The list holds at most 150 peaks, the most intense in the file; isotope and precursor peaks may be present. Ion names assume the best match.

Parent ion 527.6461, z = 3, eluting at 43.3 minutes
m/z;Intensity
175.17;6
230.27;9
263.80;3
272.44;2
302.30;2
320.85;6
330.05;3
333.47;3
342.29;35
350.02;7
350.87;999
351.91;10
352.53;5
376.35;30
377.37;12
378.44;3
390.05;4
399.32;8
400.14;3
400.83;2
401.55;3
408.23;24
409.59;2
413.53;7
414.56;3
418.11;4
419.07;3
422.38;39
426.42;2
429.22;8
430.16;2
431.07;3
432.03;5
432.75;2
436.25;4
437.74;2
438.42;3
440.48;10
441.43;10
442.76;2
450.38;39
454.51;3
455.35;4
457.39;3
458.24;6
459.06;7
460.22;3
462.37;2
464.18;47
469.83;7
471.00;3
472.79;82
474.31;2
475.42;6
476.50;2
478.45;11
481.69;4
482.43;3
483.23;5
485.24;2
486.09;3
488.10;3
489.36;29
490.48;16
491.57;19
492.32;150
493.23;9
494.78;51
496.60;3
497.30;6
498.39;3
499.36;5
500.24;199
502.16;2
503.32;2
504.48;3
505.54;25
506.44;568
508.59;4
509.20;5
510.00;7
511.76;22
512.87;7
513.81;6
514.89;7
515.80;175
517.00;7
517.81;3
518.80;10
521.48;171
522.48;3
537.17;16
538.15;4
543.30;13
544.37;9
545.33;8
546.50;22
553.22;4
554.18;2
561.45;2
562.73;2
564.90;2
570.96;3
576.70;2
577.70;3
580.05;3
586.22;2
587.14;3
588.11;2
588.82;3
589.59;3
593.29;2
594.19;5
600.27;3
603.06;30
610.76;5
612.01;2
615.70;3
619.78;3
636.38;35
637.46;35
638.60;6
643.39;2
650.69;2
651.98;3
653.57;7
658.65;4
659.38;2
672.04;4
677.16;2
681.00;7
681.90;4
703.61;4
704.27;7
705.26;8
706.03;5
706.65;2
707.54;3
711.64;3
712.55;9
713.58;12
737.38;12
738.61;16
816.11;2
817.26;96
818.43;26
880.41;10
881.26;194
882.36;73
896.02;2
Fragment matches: 350.87: y4^2 | 408.23: y5^2 +D | 881.26: b5 | 521.48: precursor-H2O^3 | 882.36: b5+i
Rank 1: [TMT6plex]-M[Oxidation]LIYDPAK[TMT6plex]R, 0.60; else another sequence or form, 0.40

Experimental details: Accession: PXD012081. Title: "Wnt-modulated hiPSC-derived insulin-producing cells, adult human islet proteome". Source species: Homo sapiens. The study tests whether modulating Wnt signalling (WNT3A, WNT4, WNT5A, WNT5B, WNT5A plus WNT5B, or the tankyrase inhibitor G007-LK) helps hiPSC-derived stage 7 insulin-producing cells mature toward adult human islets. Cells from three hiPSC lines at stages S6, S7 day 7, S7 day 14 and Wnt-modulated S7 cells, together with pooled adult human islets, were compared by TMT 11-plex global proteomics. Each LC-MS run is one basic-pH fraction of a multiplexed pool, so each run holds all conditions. Sample details: run type: fraction series; material: hiPSC-derived pancreatic endocrine cells and adult pancreatic islets (mixed in TMT pool); extract: basic pH reversed-phase peptide fraction. Digestion enzyme: trypsin. Instrument and fragmentation method: Orbitrap Fusion, CID. Fragment masses are of low resolution, good to about 0.5 m/z.